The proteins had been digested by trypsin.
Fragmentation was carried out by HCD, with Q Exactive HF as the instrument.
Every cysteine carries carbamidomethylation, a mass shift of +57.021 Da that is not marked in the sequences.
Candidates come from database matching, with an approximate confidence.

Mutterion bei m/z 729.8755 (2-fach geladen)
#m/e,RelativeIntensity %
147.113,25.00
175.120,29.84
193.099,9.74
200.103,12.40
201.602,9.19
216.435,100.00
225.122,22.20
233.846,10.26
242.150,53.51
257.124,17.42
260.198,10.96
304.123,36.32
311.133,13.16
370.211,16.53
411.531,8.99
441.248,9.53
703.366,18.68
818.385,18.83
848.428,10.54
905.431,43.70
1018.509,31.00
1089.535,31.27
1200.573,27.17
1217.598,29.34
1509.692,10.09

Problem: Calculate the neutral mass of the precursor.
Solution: Neutral mass: 1457.736 Da; formula: (m/z − 1.00728) × 2.

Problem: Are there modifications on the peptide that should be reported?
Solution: No.

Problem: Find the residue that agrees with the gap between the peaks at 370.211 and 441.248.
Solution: Here the gap is 71.037, a match for alanine (A) with its residue mass of 71.037.

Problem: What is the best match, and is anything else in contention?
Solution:
  LQQALSDAENEIK [very high, 99%]

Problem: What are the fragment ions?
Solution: y1+ 147.113 | internal QA 200.103 | b2-NH3+ 225.122 | b2+ 242.150 | internal QQ 257.124 | y2+ 260.198 | b3+ 370.211 | b4+ 441.248 | y6+ 703.366 | y7+ 818.385 | y8+ 905.431 | y9+ 1018.509 | y10+ 1089.535 | y11-NH3+ 1200.573 | y11+ 1217.598

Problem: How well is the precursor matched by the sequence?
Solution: The calculated value is m/z 729.8754, and the resulting error is +0.2 ppm.

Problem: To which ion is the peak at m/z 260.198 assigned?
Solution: mz=260.198; ion=y2+; description=the last 2 residues (IK), charge 1+

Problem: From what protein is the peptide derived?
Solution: Thyroid hormone receptor interactor 11 (TRIP11, A0A3Q1MQ84), residues 389 to 401 (shared; other genes: 1).

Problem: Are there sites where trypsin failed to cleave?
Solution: No missed cleavages.